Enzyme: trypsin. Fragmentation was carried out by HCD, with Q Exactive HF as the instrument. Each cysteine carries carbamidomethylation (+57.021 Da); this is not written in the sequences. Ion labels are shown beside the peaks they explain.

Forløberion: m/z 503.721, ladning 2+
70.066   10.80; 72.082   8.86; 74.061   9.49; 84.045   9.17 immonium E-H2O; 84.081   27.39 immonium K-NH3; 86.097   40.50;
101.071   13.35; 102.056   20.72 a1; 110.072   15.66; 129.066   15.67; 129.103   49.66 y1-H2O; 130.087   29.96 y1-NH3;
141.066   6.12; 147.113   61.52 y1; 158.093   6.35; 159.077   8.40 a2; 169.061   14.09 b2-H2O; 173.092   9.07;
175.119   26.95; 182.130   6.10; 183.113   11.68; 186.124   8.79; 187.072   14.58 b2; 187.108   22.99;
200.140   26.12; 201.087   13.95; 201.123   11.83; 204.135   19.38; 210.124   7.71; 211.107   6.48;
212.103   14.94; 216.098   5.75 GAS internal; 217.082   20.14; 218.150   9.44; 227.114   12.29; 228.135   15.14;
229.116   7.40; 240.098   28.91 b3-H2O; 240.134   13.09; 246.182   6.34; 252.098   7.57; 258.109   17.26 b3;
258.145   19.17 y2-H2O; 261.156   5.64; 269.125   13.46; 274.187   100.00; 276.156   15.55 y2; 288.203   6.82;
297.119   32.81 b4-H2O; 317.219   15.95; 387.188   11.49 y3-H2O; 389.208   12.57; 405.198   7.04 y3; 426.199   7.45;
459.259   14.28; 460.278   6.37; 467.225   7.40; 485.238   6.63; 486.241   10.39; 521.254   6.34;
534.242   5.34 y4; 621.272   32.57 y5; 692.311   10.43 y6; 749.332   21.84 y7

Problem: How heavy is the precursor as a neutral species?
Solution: Computed: 1005.427 Da. Method: (m/z − 1.00728) × 2.

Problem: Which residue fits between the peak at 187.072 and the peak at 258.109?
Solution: Between the peaks lies a gap of 71.037, matching alanine (A), for which the residue mass is 71.037.

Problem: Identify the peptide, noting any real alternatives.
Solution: EGAGASEEEK (very high)

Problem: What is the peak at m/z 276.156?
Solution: The identity of the m/z 276.156 peak is y2: the last 2 residues (EK), charge 1+.

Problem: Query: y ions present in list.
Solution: y1, y2, y3, y4, y5, y6 and y7.

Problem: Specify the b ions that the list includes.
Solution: b2 and b3.